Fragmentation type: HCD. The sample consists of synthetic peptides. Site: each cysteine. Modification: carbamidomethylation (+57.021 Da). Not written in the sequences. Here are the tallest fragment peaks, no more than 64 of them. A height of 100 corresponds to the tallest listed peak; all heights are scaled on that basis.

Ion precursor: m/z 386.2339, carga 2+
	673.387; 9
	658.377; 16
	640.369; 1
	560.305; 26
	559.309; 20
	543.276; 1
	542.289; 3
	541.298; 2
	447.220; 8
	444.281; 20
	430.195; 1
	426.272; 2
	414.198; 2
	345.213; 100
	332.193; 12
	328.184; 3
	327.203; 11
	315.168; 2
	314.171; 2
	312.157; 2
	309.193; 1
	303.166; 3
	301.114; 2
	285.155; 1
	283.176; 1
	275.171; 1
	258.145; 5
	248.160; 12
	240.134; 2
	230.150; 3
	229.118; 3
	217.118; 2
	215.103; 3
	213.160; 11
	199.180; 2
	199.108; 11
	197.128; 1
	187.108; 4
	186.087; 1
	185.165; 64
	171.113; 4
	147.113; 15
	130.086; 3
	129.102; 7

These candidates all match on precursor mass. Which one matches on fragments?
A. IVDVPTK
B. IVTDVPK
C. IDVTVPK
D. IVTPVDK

IVDVPTK (A).

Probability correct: 0.99
Annotation: {"y1-H2O": 129.102, "y1-NH3": 130.086, "y1": 147.113, "int. PT-CO": 171.113, "a2": 185.165, "int. VD-CO": 187.108, "int. VP": 197.128, "int. PT": 199.108, "b2": 213.160, "int. VD": 215.103, "y2-H2O": 230.150, "y2": 248.160, "int. DVP": 312.157, "int. VDV": 314.171, "y3-H2O": 327.203, "b3": 328.184, "y3": 345.213, "y4-H2O": 426.272, "y4": 444.281, "y5-H2O": 541.298, "y5": 559.309, "y6-H2O": 640.369, "y6": 658.377}
Probable co-eluting peptide: VLLDGQK, 2+, precursor 386.73. Ions: y2 275.171, y3 332.193, y4 447.220, y5 560.305, y6 673.387